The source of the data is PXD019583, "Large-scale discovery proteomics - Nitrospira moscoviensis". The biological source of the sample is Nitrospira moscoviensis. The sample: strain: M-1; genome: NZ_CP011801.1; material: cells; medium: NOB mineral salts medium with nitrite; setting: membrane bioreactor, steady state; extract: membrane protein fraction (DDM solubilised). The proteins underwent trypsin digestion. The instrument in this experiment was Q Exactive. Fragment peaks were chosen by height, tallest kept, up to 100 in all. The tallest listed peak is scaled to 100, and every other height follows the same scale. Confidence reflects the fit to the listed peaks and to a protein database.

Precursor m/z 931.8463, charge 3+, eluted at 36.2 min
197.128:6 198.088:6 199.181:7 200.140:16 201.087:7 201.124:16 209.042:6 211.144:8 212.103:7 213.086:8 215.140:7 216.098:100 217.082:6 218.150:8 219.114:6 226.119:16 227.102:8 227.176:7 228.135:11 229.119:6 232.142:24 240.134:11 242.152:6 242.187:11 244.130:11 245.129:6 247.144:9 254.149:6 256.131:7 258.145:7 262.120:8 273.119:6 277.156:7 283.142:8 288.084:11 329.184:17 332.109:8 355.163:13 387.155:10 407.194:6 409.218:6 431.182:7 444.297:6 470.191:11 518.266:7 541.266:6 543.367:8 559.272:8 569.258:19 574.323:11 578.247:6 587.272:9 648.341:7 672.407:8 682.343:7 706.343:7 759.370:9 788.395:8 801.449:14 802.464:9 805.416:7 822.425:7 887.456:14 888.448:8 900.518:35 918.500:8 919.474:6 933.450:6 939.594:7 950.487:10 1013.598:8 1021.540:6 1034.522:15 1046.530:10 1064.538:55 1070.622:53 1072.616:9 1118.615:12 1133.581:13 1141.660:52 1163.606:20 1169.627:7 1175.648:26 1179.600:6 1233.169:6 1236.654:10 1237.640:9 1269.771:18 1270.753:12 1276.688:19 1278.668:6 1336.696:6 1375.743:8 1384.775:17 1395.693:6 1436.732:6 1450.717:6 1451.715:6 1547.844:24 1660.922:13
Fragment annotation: [(232.142, "y_2 +GR"), (444.297, "y_4 +LV"), (543.367, "y_5 +V"), (672.407, "y_6 +E"), (801.449, "y_7 +E"), (900.518, "y_8 +V"), (1013.598, "y_9 +I"), (1070.622, "y_10 +G"), (1141.660, "y_11 +A"), (1269.771, "y_12 +K"), (1384.775, "y_13 +D"), (1547.844, "y_14 +Y"), (1660.922, "y_15 +I"), (1233.169, "y_22(2+)"), (216.098, "b_2 +TN"), (329.184, "b_3 +I"), (887.456, "b_8"), (1034.522, "b_9 +F"), (1133.581, "b_10 +V"), (198.088, "b_2-H2O"), (242.152, "int AGI"), (332.109, "int SED"), (407.194, "int YDK"), (431.182, "int SEDV")]
Peptide candidates:
1. TNIKSEDVFVIYDKAGIVEEVLVGR 0.99
Modified residues: none
Elemental formula: C126H205N31O40
Theoretical neutral mass: 2792.4960 Da
Mass error: +7.5 ppm
Share of listed intensity explained: 40%
Organism: Nitrospira moscoviensis
Precursor neutral mass: 2792.517 Da
Order not shown by the fragments: T1-N2, K4-V8, L22-V23, G24-R25
Probable co-eluting peptide: DGDVTVIVPFVTATTDGR, charge 2, m/z 931.99; its peaks: b_3 288.084, b_4 387.155, b_6 587.272, y_10 1064.538, y_11 1163.606, y_12 1276.688